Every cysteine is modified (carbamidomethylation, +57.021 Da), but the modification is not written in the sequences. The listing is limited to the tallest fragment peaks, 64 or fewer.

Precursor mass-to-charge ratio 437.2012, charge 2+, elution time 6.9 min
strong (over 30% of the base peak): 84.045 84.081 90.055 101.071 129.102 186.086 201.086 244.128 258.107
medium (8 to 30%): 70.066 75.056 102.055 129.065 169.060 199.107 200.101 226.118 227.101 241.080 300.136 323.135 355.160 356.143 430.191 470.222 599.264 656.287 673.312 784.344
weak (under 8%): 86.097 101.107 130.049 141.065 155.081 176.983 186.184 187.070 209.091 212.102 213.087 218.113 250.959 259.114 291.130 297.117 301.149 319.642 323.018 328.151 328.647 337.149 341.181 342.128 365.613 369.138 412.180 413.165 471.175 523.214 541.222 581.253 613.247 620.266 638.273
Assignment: KDPEEGQA (99%)
Modified residues: none; Molecular formula: C35H56N10O16; Monoisotopic mass: 872.3876 Da; Bonds covered: 6 of 7; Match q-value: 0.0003
Peak annotations:
imm P: 70.066
imm E-H2O: 84.045
imm K-NH3: 84.081
y1: 90.055
imm Q: 101.071
a1: 101.107
imm E: 102.055
int(EG-H2O): 169.060
int(GQ): 186.086
int(EG): 187.070
y2-H2O: 200.101
y2-NH3: 201.086
int(DP): 213.087
y2: 218.113
b2-H2O: 226.118
b2-NH3: 227.101
b2: 244.128
y3-NH3: 258.107
b5-H2O 2+: 291.130
b5 2+: 300.136
b6-H2O 2+: 319.642
b6 2+: 328.647
b3: 341.181
int(DPE): 342.128
int(PEE): 356.143
int(PEEG): 413.165
b4: 470.222
int(PEEGQ): 541.222
b5-H2O: 581.253
b5: 599.264
y6-NH3: 613.247
b6-H2O: 638.273
b6: 656.287
b7: 784.344

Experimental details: Organism(s): Mus musculus. Experimental condition: material: cerebrospinal fluid; extract: ENRICH-iST bead enrichment. Proteins were cut into peptides with trypsin. The spectra were recorded on Q Exactive.